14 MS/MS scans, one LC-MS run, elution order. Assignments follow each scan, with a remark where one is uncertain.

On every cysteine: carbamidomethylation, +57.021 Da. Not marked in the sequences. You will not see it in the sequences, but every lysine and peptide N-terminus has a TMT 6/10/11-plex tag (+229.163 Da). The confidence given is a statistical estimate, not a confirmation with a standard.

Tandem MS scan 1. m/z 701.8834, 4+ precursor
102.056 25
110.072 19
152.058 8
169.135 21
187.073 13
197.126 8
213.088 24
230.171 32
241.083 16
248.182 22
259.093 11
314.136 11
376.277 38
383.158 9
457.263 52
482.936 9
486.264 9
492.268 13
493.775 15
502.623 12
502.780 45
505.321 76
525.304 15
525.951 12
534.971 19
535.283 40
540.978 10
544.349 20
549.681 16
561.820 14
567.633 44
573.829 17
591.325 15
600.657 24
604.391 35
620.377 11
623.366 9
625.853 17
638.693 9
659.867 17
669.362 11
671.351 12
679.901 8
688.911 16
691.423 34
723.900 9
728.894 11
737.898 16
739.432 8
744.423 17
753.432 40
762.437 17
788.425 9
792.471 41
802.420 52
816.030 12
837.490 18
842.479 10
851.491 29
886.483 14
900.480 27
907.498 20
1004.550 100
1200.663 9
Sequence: ASS[Phospho]PIKQSHEPVPDTSVEK via the M+1 peak
ID confidence: likely
Lower-ranked matches: AS[Phospho]SPIKQSHEPVPDTSVEK via the M+1 peak, long shot
Same sequence; the site is what is uncertain.
Protein match: YEATS domain-containing protein 2 (YEATS2, Q9ULM3) | Species: Homo sapiens | Neutral mass: 2803.504 Da (M+1 peak)
Labelled peaks for the leading candidate: 376.277 [y(1)]; 505.321 [y(2)]; 604.391 [y(3)]; 691.423 [y(4)]; 792.471 [y(5)]; 907.498 [y(6)]; 1004.550 [y(7)]; 502.780 [y(7)(2+)]; 1200.663 [y(9)]; 561.820 [b(6)(2+)]; 625.853 [b(7)(2+)]; 669.362 [b(8)(2+)]; 737.898 [b(9)(2+)]; 492.268 [b(9)(3+)]; 802.420 [b(10)(2+)]; 535.283 [b(10)(3+)]; 567.633 [b(11)(3+)]; 900.480 [b(12)(2+)]; 600.657 [b(12)(3+)]; 671.351 [b(14)(3+)]; 493.775 [y(7)-H2O(2+)]; 457.263 [b(3)-H3PO4]; 620.377 [b(8)-H3PO4(2+)]; 688.911 [b(9)-H3PO4(2+)]; 728.894 [b(9)-H2O(2+)]; 753.432 [b(10)-H3PO4(2+)]; 851.491 [b(12)-H3PO4(2+)]; 213.088 [int(PD)]; 314.136 [int(PDT)]; 102.056 [E immonium]; 110.072 [H immonium]; 230.171 [tag ion]

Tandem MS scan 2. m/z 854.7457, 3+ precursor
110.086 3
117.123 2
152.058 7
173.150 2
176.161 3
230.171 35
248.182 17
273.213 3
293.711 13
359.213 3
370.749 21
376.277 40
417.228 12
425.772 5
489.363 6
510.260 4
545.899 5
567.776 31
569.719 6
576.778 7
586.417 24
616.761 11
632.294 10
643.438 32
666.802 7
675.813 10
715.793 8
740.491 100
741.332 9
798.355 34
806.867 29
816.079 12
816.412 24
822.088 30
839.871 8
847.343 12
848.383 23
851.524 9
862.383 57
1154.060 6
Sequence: YRSQS[Phospho]GEDESMNQPGPIK via the M+1 peak
ID confidence: likely
Lower-ranked matches: YRS[Phospho]QSGEDESMNQPGPIK via the M+1 peak, long shot
Same sequence; the site is what is uncertain.
Protein match: Peroxisomal ATPase PEX1 (PEX1, O43933) | Species: Homo sapiens | Neutral mass: 2561.215 Da (M+1 peak)
Labelled peaks for the leading candidate: 376.277 [y(1)]; 489.363 [y(2)]; 586.417 [y(3)]; 293.711 [y(3)(2+)]; 643.438 [y(4)]; 740.491 [y(5)]; 370.749 [y(5)(2+)]; 616.761 [b(8)(2+)]; 847.343 [b(12)(2+)]; 851.524 [y(6)-NH3]; 417.228 [b(5)-H3PO4(2+)]; 510.260 [b(7)-H3PO4(2+)]; 567.776 [b(8)-H3PO4(2+)]; 632.294 [b(9)-H3PO4(2+)]; 675.813 [b(10)-H3PO4(2+)]; 715.793 [b(10)-H2O(2+)]; 741.332 [b(11)-H3PO4(2+)]; 798.355 [b(12)-H3PO4(2+)]; 862.383 [b(13)-H3PO4(2+)]; 230.171 [tag ion]

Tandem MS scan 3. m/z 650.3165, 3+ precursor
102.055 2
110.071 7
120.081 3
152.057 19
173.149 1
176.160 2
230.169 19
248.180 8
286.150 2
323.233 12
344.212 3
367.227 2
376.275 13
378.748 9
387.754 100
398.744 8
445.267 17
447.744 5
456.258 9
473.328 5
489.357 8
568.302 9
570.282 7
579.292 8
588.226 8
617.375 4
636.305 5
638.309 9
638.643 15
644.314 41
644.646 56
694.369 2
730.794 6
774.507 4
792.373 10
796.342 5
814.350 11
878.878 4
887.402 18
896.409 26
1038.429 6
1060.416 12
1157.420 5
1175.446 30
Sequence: NFGEDMDDERLK and a sodium ion in place of a proton (+21.982 Da), position not fixed by the fragments
ID confidence: very likely
Neutral mass: 1947.928 Da
Labelled peaks: 376.275 [y(1)]; 489.357 [y(2)]; 323.233 [y(3)(2+)]; 774.507 [y(4)]; 387.754 [y(4)(2+)]; 445.267 [y(5)(2+)]; 568.302 [y(7)(2+)]; 344.212 [b(1)]; 814.350 [b(5)]; 1060.416 [b(7)]; 1175.446 [b(8)]; 730.794 [b(10)(2+)]; 378.748 [y(4)-H2O(2+)]; 796.342 [b(5)-H2O]; 644.314 [p-H2O(3+)]; 644.646 [p-NH3(3+)]; 286.150 [int(ER)]; 102.055 [E immonium]; 120.081 [F immonium]; 230.169 [tag ion]

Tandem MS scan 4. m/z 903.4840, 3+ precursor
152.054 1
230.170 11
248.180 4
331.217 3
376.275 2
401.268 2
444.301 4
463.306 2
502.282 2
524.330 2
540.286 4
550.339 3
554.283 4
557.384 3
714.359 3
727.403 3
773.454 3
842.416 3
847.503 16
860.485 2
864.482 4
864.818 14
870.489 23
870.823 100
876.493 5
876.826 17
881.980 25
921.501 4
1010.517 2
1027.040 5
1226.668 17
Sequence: TLLSESSSQSSKS[Phospho]PSLSSK via the M+1 peak
ID confidence: likely
Lower-ranked matches: TLLSESSS[Phospho]QSSKSPSLSSK via the M+1 peak, long shot; TLLSESS[Phospho]SQSSKSPSLSSK via the M+1 peak, long shot; TLLSESSSQSS[Phospho]KSPSLSSK via the M+1 peak, long shot
Same sequence; the site is what is uncertain.
Protein match: Ubiquitin carboxyl-terminal hydrolase 24 (USP24, Q9UPU5) | Species: Homo sapiens | Neutral mass: 2707.430 Da (M+1 peak)
Labelled peaks for the leading candidate: 376.275 [y(1)]; 463.306 [y(2)]; 550.339 [y(3)]; 847.503 [y(6)]; 331.217 [b(1)]; 444.301 [b(2)]; 557.384 [b(3)]; 773.454 [b(5)]; 860.485 [b(6)]; 1027.040 [y(16)-H3PO4(2+)]; 881.980 [b(13)-H3PO4(2+)]; 870.489 [p-H3PO4(3+)]; 230.170 [tag ion]; 870.823 [p-H3PO4(3+) isotope]

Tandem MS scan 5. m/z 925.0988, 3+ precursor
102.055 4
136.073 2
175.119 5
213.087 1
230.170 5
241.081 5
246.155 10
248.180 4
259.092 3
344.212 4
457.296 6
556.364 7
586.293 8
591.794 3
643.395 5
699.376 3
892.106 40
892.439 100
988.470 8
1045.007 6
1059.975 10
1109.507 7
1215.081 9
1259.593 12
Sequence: NLVSPAYCTQES[Phospho]REEIPGGEAR via the M+1 peak
ID confidence: very likely
Lower-ranked matches: NLVSPAYCT[Phospho]QESREEIPGGEAR via the M+1 peak, long shot
Same sequence; the site is what is uncertain.
Formula: C110[13C]4H184N32[15N]O43PS | Protein match: Gamma-taxilin (TXLNG, Q9NUQ3) | Species: Homo sapiens | Neutral mass: 2772.275 Da (M+1 peak)
Labelled peaks for the leading candidate: 175.119 [y(1)]; 246.155 [y(2)]; 586.293 [y(6)]; 699.376 [y(7)]; 344.212 [b(1)]; 457.296 [b(2)]; 556.364 [b(3)]; 643.395 [b(4)]; 591.794 [y(11)-H3PO4(2+)]; 1059.975 [y(19)-H3PO4(2+)]; 1109.507 [y(20)-H3PO4(2+)]; 988.470 [b(15)-H3PO4(2+)]; 1045.007 [b(16)-H3PO4(2+)]; 1215.081 [b(20)-H3PO4(2+)]; 892.106 [p-H3PO4(3+)]; 241.081 [int(EE-H2O)]; 259.092 [int(EE)]; 102.055 [E immonium]; 136.073 [Y immonium]; 230.170 [tag ion]; 892.439 [p-H3PO4(3+) isotope]

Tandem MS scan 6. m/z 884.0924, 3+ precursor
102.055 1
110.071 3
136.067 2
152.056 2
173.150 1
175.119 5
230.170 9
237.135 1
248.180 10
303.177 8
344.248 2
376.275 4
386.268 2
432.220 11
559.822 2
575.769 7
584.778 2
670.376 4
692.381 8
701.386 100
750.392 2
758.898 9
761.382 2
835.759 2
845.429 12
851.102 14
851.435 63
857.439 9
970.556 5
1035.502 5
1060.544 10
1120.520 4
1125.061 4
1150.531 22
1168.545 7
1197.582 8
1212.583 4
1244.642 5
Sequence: RQSS[Phospho]SYDDPWKITDEQR via the M+1 peak
ID confidence: long shot
Lower-ranked matches: RQS[Phospho]SSYDDPWKITDEQR via the M+1 peak, long shot; RQSSS[Phospho]YDDPWKITDEQR via the M+1 peak, long shot
Same sequence; the site is what is uncertain.
Protein match: RalBP1-associated Eps domain-containing protein 1 (REPS1, Q96D71) | Species: Homo sapiens | Neutral mass: 2649.255 Da (M+1 peak)
Labelled peaks for the leading candidate: 175.119 [y(1)]; 303.177 [y(2)]; 432.220 [y(3)]; 761.382 [y(6)]; 559.822 [y(7)(2+)]; 701.386 [y(9)(2+)]; 758.898 [y(10)(2+)]; 386.268 [b(1)]; 692.381 [y(9)-H2O(2+)]; 750.392 [y(10)-NH3(2+)]; 670.376 [b(4)-H3PO4]; 1035.502 [b(7)-H3PO4]; 1150.531 [b(8)-H3PO4]; 575.769 [b(8)-H3PO4(2+)]; 1060.544 [b(14)-H3PO4(2+)]; 1125.061 [b(15)-H3PO4(2+)]; 851.102 [p-H3PO4(3+)]; 970.556 [int(PWKITD)]; 102.055 [E immonium]; 230.170 [tag ion]; 851.435 [p-H3PO4(3+) isotope]

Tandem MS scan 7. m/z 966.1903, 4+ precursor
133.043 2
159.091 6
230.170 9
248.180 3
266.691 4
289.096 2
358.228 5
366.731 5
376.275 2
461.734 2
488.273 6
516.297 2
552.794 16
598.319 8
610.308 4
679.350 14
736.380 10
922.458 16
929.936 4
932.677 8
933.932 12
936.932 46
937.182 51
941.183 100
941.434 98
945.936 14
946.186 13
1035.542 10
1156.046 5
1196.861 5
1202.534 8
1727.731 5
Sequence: QTGYGWICQECDSS[Phospho]SSKEDENEAERK via the M+1 peak
ID confidence: long shot
Lower-ranked matches: QTGYGWICQECDSSS[Phospho]SKEDENEAERK via the M+1 peak, long shot; QTGYGWICQECDS[Phospho]SSSKEDENEAERK via the M+1 peak, long shot; QTGYGWICQECDSSSS[Phospho]KEDENEAERK via the M+1 peak, long shot
Same sequence; the site is what is uncertain.
Protein match: PHD finger protein 14 (PHF14, O94880) | Species: Homo sapiens | Neutral mass: 3860.732 Da (M+1 peak)
Labelled peaks for the leading candidate: 376.275 [y(1)]; 266.691 [y(2)(2+)]; 366.731 [y(4)(2+)]; 488.273 [y(6)(2+)]; 552.794 [y(7)(2+)]; 610.308 [y(8)(2+)]; 598.319 [y(11)(3+)]; 358.228 [b(1)]; 516.297 [b(3)]; 736.380 [b(5)]; 922.458 [b(6)]; 1035.542 [b(7)]; 1727.731 [b(12)]; 1156.046 [y(16)-H3PO4(2+)]; 941.434 [p-H3PO4(4+)]; 289.096 [int(CQ)]; 133.043 [C(cam) immonium]; 159.091 [W immonium]; 230.170 [tag ion]

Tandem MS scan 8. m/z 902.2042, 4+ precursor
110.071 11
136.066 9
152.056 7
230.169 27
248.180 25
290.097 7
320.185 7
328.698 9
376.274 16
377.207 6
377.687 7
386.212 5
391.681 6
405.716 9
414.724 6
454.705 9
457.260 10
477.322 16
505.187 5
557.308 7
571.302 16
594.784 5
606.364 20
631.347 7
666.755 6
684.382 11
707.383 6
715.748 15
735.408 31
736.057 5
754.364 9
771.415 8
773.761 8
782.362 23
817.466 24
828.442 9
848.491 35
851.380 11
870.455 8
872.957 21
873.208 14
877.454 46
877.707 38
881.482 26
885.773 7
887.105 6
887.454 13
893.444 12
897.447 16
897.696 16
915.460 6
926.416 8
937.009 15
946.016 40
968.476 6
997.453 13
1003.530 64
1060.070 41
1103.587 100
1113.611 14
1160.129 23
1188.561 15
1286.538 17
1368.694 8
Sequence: TGS[Phospho]NISGASSDISLDEQYKHQLEETK via the M+1 peak
ID confidence: likely
Lower-ranked matches: T[Phospho]GSNISGASSDISLDEQYKHQLEETK via the M+1 peak, long shot
Same sequence; the site is what is uncertain.
Protein match: Oxysterol-binding protein 1 (OSBP, P22059) | Species: Homo sapiens | Neutral mass: 3604.788 Da (M+1 peak)
Labelled peaks for the leading candidate: 376.274 [y(1)]; 477.322 [y(2)]; 606.364 [y(3)]; 735.408 [y(4)]; 848.491 [y(5)]; 1113.611 [y(7)]; 557.308 [y(7)(2+)]; 817.466 [y(9)(2+)]; 946.016 [y(11)(2+)]; 1003.530 [y(12)(2+)]; 1060.070 [y(13)(2+)]; 1103.587 [y(14)(2+)]; 736.057 [y(14)(3+)]; 1160.129 [y(15)(2+)]; 773.761 [y(15)(3+)]; 1368.694 [y(20)(2+)]; 782.362 [b(5)]; 926.416 [b(7)]; 997.453 [b(8)]; 1286.538 [b(11)]; 937.009 [y(11)-H2O(2+)]; 457.260 [b(3)-H3PO4]; 571.302 [b(4)-H3PO4]; 684.382 [b(5)-H3PO4]; 771.415 [b(6)-H3PO4]; 851.380 [b(6)-H2O]; 828.442 [b(7)-H3PO4]; 1188.561 [b(11)-H3PO4]; 754.364 [a(5)]; 877.454 [p-H3PO4(4+)]; 897.447 [p-H2O(4+)]; 897.696 [p-NH3(4+)]; 290.097 [int(SSD)]; 110.071 [H immonium]; 230.169 [tag ion]; 877.707 [p-H3PO4(4+) isotope]

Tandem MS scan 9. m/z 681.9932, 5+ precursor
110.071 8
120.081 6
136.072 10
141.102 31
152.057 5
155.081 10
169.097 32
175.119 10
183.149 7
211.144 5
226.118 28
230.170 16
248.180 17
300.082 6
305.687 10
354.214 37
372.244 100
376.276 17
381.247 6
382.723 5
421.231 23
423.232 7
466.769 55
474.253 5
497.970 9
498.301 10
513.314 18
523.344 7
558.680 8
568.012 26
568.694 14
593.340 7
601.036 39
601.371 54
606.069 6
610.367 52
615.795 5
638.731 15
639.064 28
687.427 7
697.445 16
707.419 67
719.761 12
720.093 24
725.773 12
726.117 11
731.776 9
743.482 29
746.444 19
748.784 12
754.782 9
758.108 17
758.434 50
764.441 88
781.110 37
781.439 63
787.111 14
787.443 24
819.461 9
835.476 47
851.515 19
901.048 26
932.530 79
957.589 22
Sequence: SKS[Phospho]PPKVPIVIQDDSLPAGPPPQIR via the M+2 peak
ID confidence: very likely
Lower-ranked matches: S[Phospho]KSPPKVPIVIQDDSLPAGPPPQIR via the M+2 peak, long shot
Same sequence; the site is what is uncertain.
Formula: C143[13C]12H259N35[15N]3O44P | Protein match: SUZ RNA-binding domain-containing (SZRD1, Q7Z422) | Species: Homo sapiens | Neutral mass: 3404.930 Da (M+2 peak)
Labelled peaks for the leading candidate: 175.119 [y(1)]; 513.314 [y(4)]; 610.367 [y(5)]; 305.687 [y(5)(2+)]; 707.419 [y(6)]; 354.214 [y(6)(2+)]; 764.441 [y(7)]; 382.723 [y(7)(2+)]; 835.476 [y(8)]; 932.530 [y(9)]; 466.769 [y(9)(2+)]; 421.231 [b(3)(2+)]; 746.444 [b(7)(2+)]; 497.970 [b(7)(3+)]; 851.515 [b(9)(2+)]; 568.012 [b(9)(3+)]; 901.048 [b(10)(2+)]; 601.036 [b(10)(3+)]; 957.589 [b(11)(2+)]; 638.731 [b(11)(3+)]; 719.761 [b(13)(3+)]; 758.108 [b(14)(3+)]; 787.111 [b(15)(3+)]; 593.340 [y(5)-NH3]; 743.482 [b(3)-H3PO4]; 372.244 [b(3)-H3PO4(2+)]; 141.102 [int(PA-CO)]; 155.081 [int(GP)]; 169.097 [int(PA)]; 183.149 [int(PI-CO)]; 211.144 [int(PI)]; 226.118 [int(PQ)]; 230.170 [tag ion]; 498.301 [b(7)(3+) isotope]; 601.371 [b(10)(3+) isotope]; 639.064 [b(11)(3+) isotope]; 720.093 [b(13)(3+) isotope]; 787.443 [b(15)(3+) isotope]

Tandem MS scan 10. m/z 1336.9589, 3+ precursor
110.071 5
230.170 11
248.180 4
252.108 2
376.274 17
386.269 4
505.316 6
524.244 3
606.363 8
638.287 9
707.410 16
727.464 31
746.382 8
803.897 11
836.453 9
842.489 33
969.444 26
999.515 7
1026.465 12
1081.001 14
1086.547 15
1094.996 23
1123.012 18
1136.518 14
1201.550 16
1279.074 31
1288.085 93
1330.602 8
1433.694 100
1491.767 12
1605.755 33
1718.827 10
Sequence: RLLDDISNGYDDSEDGGHTLGDPSYSYETTEK via the M+1 peak
ID confidence: near certain
Formula: C165[13C]8H261N41[15N]2O66 | Protein match: Microtubule-associated protein 1B (MAP1B, P46821) | Species: Homo sapiens | Neutral mass: 4007.855 Da (M+1 peak)
Labelled peaks: 376.274 [y(1)]; 505.316 [y(2)]; 606.363 [y(3)]; 707.410 [y(4)]; 836.453 [y(5)]; 999.515 [y(6)]; 1086.547 [y(7)]; 1433.694 [y(10)]; 1605.755 [y(12)]; 1718.827 [y(13)]; 1201.550 [y(20)(2+)]; 386.269 [b(1)]; 727.464 [b(4)]; 842.489 [b(5)]; 1491.767 [b(11)]; 746.382 [b(11)(2+)]; 803.897 [b(12)(2+)]; 969.444 [b(15)(2+)]; 1026.465 [b(17)(2+)]; 1094.996 [b(18)(2+)]; 1288.085 [b(22)(2+)]; 1136.518 [b(19)-H2O(2+)]; 1279.074 [b(22)-H2O(2+)]; 252.108 [int(GGH)]; 110.071 [H immonium]; 230.170 [tag ion]

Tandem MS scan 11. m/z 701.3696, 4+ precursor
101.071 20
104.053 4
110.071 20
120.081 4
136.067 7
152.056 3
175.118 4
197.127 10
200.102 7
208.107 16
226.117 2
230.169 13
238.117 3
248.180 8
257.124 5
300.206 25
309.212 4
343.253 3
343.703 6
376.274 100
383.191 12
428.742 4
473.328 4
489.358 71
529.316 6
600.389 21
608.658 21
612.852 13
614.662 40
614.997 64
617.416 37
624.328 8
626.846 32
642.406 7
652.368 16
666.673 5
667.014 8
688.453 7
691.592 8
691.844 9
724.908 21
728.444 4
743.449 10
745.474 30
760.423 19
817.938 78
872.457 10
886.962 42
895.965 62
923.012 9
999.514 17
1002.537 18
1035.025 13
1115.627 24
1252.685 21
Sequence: LGELTMQLHPVADSS[Phospho]PAGAQIK via the M+1 peak
ID confidence: very likely
Lower-ranked matches: LGELTMQLHPVADS[Phospho]SPAGAQIK via the M+1 peak, long shot
Same sequence; the site is what is uncertain.
Formula: C114[13C]8H204N29[15N]2O39PS | Protein match: Isoform 2 of BPTF-associated chromatin complex component 1 (BACC1, Q8IXM2-2) | Species: Homo sapiens | Neutral mass: 2801.449 Da (M+1 peak)
Labelled peaks for the leading candidate: 376.274 [y(1)]; 489.358 [y(2)]; 617.416 [y(3)]; 309.212 [y(3)(2+)]; 688.453 [y(4)]; 745.474 [y(5)]; 343.253 [b(1)]; 529.316 [b(3)]; 642.406 [b(4)]; 743.449 [b(5)]; 1002.537 [b(7)]; 1115.627 [b(8)]; 1252.685 [b(9)]; 626.846 [b(9)(2+)]; 724.908 [b(11)(2+)]; 760.423 [b(12)(2+)]; 817.938 [b(13)(2+)]; 600.389 [y(3)-NH3]; 728.444 [y(5)-NH3]; 895.965 [b(15)-H3PO4(2+)]; 197.127 [int(PV)]; 200.102 [int(AQ)]; 226.117 [int(PAG)]; 257.124 [int(GAQ)]; 383.191 [int(PVAD)]; 101.071 [Q immonium]; 104.053 [M immonium]; 110.071 [H immonium]; 230.169 [tag ion]

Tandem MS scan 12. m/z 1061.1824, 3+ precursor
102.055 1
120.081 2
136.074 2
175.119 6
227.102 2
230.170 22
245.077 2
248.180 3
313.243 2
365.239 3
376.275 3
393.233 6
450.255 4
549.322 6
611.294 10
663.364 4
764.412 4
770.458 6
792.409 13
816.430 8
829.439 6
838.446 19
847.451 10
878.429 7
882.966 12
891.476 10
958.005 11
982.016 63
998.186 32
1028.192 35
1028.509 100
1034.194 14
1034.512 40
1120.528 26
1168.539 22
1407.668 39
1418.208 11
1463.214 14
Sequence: YGVNEVCS[Phospho]PTKPAAPFSPESWYR via the M+1 peak
ID confidence: near certain
Formula: C136[13C]8H213N32[15N]2O43PS | Protein match: Kinesin-like protein KIF26B (KIF26B, Q2KJY2) | Species: Homo sapiens | Neutral mass: 3180.525 Da (M+1 peak)
Labelled peaks: 175.119 [y(1)]; 611.294 [y(4)]; 1168.539 [y(9)]; 1407.668 [y(12)]; 882.966 [y(13)(2+)]; 982.016 [y(15)(2+)]; 393.233 [b(1)]; 450.255 [b(2)]; 549.322 [b(3)]; 663.364 [b(4)]; 792.409 [b(5)]; 891.476 [b(6)]; 1120.528 [b(8)-H3PO4]; 838.446 [b(11)-H3PO4(2+)]; 878.429 [b(11)-H2O(2+)]; 958.005 [b(14)-H3PO4(2+)]; 365.239 [a(1)]; 764.412 [a(5)]; 1028.192 [p-H3PO4(3+)]; 227.102 [int(PE)]; 102.055 [E immonium]; 120.081 [F immonium]; 136.074 [Y immonium]; 230.170 [tag ion]

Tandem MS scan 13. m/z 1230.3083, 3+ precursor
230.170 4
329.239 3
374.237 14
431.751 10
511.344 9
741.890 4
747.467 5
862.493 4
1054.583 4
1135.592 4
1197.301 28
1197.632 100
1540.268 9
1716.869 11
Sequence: VLS[Phospho]PLRSPPLIGSESAYESFLSADDKASGR via the M+1 peak
ID confidence: toss-up
Lower-ranked matches: VLSPLRS[Phospho]PPLIGSESAYESFLSADDKASGR via the M+1 peak, long shot
Same sequence; the site is what is uncertain.
Neutral mass: 3687.903 Da (M+1 peak)
Labelled peaks for the leading candidate: 747.467 [y(5)]; 374.237 [y(5)(2+)]; 862.493 [y(6)]; 431.751 [y(6)(2+)]; 1135.592 [y(9)]; 741.890 [y(12)(2+)]; 329.239 [b(1)]; 511.344 [b(3)-H3PO4]; 1054.583 [b(18)-H3PO4(2+)]; 230.170 [tag ion]

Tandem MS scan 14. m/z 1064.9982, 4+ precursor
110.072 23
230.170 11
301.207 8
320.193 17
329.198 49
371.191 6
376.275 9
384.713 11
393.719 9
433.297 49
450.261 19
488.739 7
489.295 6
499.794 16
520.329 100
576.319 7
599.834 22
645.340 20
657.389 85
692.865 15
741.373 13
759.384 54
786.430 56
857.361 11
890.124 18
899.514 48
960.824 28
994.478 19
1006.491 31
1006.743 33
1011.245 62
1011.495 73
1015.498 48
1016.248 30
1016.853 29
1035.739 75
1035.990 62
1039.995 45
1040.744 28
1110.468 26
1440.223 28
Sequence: ATSSS[Phospho]NPSS[Phospho]PAPDWYKDFVTDADAEVLEHSGK via the M+1 peak
ID confidence: likely
Lower-ranked matches: ATSSS[Phospho]NPS[Phospho]SPAPDWYKDFVTDADAEVLEHSGK via the M+1 peak, long shot
Same sequence; the site is what is uncertain.
Protein match: Transcriptional regulator ATRX (ATRX, P46100) | Species: Homo sapiens | Neutral mass: 4255.964 Da (M+1 peak)
Labelled peaks for the leading candidate: 376.275 [y(1)]; 433.297 [y(2)]; 520.329 [y(3)]; 657.389 [y(4)]; 329.198 [y(4)(2+)]; 786.430 [y(5)]; 393.719 [y(5)(2+)]; 899.514 [y(6)]; 450.261 [y(6)(2+)]; 499.794 [y(7)(2+)]; 599.834 [y(9)(2+)]; 692.865 [y(11)(2+)]; 890.124 [y(19)(3+)]; 960.824 [y(21)(3+)]; 1016.853 [y(23)(3+)]; 301.207 [b(1)]; 576.319 [b(4)]; 857.361 [b(6)]; 320.193 [y(4)-H2O(2+)]; 384.713 [y(5)-H2O(2+)]; 741.373 [y(12)-H2O(2+)]; 645.340 [b(5)-H3PO4]; 759.384 [b(6)-H3PO4]; 1110.468 [b(9)-H3PO4]; 110.072 [H immonium]; 230.170 [tag ion]

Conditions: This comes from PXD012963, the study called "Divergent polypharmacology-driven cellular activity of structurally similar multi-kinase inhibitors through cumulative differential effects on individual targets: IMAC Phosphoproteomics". Taxonomy: Homo sapiens. The protein sample was treated with trypsin for digestion. MS/MS acquired on Q Exactive.